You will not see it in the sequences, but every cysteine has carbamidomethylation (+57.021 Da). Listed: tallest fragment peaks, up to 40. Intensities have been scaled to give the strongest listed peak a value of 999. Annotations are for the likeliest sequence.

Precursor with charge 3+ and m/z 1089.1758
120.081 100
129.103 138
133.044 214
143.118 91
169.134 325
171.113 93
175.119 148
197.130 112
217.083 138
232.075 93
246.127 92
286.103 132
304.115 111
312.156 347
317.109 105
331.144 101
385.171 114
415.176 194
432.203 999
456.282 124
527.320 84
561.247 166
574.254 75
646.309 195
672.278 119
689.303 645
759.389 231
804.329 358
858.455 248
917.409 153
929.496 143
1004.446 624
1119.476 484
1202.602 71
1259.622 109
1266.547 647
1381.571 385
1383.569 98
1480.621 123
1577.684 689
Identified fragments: 175.12 (y(1)), 432.20 (y(3)), 561.25 (y(4)), 689.30 (y(5)), 804.33 (y(6)), 917.41 (y(7)), 1004.45 (y(8)), 1119.48 (y(9)), 1266.55 (y(10)), 1381.57 (y(11)), 1480.62 (y(12)), 1577.68 (y(13)), 217.08 (b(2)), 304.12 (b(3)), 646.31 (b(6)), 759.39 (b(7)), 858.46 (b(8)), 929.50 (b(9)), 1202.60 (b(11)), 1259.62 (b(12)), 415.18 (y(3)-NH3), 672.28 (y(5)-NH3), 286.10 (b(3)-H2O), 385.17 (b(4)-H2O), 143.12 (internal VA-CO), 169.13 (internal PV-CO), 171.11 (internal VA), 197.13 (internal PV), 232.08 (internal AC), 312.16 (internal PVD), 317.11 (internal SDN), 331.14 (internal VAC), 456.28 (internal VKDL), 574.25 (internal PVDFD), 120.08 (imm(F)), 133.04 (imm(C(cam)))
Assignment: TDSVKDLVACIGISDNPVDFDSLDQEPCR
Assignment confidence: almost certain, 99%
Modified residues: only the fixed ones; Molecular formula: C136H217N37O52S2; Calculated monoisotopic mass: 3264.4915 Da; Matched intensity: 96%; Protein match: PTS sugar transporter subunit IIA (FUT82_06375, A0A0B7GQQ6); Protein positions: 70-98; Residues the ladder does not order: T1-D2, V4-D6, C10-I11, I13-N16, P27-C28

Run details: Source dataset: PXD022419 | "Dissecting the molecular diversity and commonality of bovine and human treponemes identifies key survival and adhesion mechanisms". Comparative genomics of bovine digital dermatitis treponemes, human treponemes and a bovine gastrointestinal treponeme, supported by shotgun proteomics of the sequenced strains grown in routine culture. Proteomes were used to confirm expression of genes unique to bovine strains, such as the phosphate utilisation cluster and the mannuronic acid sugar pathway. Proteins were subjected to digestion with trypsin. Analysis was carried out on Q Exactive.